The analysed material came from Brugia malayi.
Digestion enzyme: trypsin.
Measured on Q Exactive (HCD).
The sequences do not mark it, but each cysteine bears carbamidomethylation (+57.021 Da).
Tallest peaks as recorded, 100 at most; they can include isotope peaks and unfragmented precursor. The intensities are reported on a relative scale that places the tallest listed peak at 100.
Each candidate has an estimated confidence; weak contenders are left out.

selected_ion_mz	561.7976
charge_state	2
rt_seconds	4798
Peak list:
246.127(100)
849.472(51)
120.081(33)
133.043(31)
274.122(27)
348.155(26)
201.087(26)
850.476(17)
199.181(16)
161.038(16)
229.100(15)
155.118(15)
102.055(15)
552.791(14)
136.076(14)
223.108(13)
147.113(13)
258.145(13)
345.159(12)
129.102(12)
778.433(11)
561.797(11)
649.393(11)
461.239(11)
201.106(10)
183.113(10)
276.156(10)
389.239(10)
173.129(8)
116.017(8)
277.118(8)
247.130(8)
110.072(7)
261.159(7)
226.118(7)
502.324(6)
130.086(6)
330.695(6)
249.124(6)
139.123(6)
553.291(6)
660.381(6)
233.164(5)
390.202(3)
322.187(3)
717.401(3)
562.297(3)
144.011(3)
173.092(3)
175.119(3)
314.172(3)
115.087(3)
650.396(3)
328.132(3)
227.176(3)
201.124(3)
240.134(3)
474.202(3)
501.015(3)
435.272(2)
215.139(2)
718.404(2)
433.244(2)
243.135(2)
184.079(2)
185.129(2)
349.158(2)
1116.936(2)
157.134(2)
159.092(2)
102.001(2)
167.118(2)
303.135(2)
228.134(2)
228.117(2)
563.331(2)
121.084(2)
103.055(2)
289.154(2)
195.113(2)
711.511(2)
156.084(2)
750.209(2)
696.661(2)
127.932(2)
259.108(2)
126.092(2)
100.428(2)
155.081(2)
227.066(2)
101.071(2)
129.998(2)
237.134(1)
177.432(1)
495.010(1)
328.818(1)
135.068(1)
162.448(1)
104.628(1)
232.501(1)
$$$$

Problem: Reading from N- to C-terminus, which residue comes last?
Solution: Lysine, K.

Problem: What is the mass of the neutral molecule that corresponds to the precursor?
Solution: M = (m/z − 1.00728) × 2 = 1121.581 Da.

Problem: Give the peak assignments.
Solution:
y1 +K 147.113
y2 +E 276.156
y3 +I 389.239
y4 +L 502.324
y5 +F 649.393
y6 +E 778.433
y7 +A 849.472
b2 +CL 274.122
b3 +A 345.159
b4 +E 474.202
y1-18 129.102
y1-17 130.086
y2-18 258.145
a1 133.043
a2 246.127
p-18^2+ 552.791
p^2+ 561.797
internal LA-28 157.134
internal AE-28 173.092
internal LA 185.129
internal LI-28 199.181
internal AE 201.087
internal IE-28 215.139
internal LI 227.176
internal FL-28 233.164
internal IE 243.135
internal EF-28 249.124
internal EF-18 259.108
internal FL 261.159
internal EF 277.118
internal LAE 314.172
internal AEF 348.155
internal EFL 390.202
internal LAEF 461.239
Imm-E 102.055
Imm-F 120.081
Imm-F 13C 121.084
a2 13C 247.130
internal AEF 13C 349.158
p-18^2+ 13C 553.291
p^2+ 13C 562.297
y5 13C 650.396
y7 13C 850.476

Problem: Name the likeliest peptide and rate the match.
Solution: CLAEFLIEK
Estimated confidence: confident, 99%

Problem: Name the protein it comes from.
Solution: Hexokinase (Bm4678, A0A0K0JFP3), residues 163 to 171.

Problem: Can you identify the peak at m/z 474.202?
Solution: Identity of m/z 474.202: b4 - the first 4 residues (CLAE), charge 1+.